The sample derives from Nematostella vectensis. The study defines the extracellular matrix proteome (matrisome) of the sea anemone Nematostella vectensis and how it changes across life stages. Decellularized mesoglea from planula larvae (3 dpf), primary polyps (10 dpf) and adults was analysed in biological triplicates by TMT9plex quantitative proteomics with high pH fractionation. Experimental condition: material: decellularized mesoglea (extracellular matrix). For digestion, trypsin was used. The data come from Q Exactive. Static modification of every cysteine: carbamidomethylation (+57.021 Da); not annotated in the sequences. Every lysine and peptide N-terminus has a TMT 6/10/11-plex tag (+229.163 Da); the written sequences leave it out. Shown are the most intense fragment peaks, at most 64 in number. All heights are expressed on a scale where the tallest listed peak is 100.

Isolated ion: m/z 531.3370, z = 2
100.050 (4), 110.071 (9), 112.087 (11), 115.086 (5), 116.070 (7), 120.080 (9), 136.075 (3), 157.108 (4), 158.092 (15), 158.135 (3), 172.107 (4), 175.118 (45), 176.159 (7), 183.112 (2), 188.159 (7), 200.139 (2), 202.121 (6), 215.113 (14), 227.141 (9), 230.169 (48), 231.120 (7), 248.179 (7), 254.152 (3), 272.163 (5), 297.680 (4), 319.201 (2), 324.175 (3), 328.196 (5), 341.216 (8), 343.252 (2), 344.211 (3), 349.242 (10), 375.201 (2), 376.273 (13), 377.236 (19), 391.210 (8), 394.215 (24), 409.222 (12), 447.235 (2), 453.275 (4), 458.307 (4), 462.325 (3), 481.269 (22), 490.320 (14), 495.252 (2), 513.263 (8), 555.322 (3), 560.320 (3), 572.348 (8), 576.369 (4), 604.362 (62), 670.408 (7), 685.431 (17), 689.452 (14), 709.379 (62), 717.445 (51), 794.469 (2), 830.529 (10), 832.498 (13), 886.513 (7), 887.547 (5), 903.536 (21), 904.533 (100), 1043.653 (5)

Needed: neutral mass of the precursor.
By the relation M = (m/z − 1.00728) × 2, M is 1060.659 Da.

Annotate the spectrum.
175.118 y1
458.307 y4
572.348 y5
685.431 y6
377.236 b1
490.320 b2
604.362 b3
717.445 b4
830.529 b5
887.547 b6
157.108 y1-H2O
158.092 y1-NH3
215.113 y2-NH3
328.196 y3-NH3
555.322 y5-NH3
349.242 a1
462.325 a2
576.369 a3
689.452 a4
341.216 int LNL
112.087 imm R-NH3
120.080 imm F
230.169 whole tag

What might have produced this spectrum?
  FLNLIGR (secure)

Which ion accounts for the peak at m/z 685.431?
The signal at m/z 685.431 corresponds to y6, namely the last 6 residues (LNLIGR), charge 1+.

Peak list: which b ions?
b1, b2, b3, b4, b5 and b6.

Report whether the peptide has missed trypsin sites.
No site was missed.